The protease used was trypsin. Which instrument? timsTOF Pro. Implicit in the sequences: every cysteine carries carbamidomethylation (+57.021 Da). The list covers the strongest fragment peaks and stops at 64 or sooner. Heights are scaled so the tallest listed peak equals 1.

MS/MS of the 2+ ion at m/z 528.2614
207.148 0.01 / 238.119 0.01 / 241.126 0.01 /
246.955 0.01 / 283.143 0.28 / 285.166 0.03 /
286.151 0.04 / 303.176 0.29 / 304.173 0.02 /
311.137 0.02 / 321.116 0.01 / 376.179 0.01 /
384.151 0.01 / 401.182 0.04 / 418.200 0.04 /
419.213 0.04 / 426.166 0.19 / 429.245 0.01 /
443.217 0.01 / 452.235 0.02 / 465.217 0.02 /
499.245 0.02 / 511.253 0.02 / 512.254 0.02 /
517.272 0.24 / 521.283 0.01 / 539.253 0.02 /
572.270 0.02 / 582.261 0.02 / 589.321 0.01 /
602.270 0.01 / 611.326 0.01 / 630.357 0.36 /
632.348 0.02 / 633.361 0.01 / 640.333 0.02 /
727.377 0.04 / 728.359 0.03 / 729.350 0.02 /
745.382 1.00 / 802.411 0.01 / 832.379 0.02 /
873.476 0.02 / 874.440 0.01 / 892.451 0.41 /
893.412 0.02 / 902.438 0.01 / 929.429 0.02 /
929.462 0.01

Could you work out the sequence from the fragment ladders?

The precursor at m/z 528.2614, charge 2+, has a neutral mass of 1054.508 Da.

y series read C-terminus first; origin at water plus a proton (19.018):
y2 303.176: +284.158 = a gap consistent with Q + R
y3 418.200: +115.024 = D
y4 517.272: +99.072 = V
y5 630.357: +113.085 = L/I
y6 745.382: +115.025 = D
y7 892.451: +147.069 = F
Step from the last y ion to MH+: 163.06 = Y

The b ladder begins at 1.007 (a proton) and is read from the N-terminus:
b2 311.137: +310.130 = a gap consistent with F + Y
b3 426.166: +115.029 = D
b4 539.253: +113.087 = L/I

Sequence with mass gaps: YFDLVD<gap 284.158>. L is written for L/I.

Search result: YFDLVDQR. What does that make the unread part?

The gap of 284.158 is QR, calculated 284.160.
Calculated mass 1054.508 Da; observed 1054.508 Da.

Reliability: confident, 99%
Annotated peaks: y_2 = 303.176 | y_3 = 418.200 | y_4 = 517.272 | y_5 = 630.357 | y_6 = 745.382 | y_7 = 892.451 | b_2 = 311.137 | b_3 = 426.166 | b_4 = 539.253 | y_2-H2O = 285.166 | y_2-NH3 = 286.151 | y_3-NH3 = 401.182 | y_6-H2O = 727.377 | y_6-NH3 = 728.359 | y_7-H2O = 874.440 | a_2 = 283.143 | a_4 = 511.253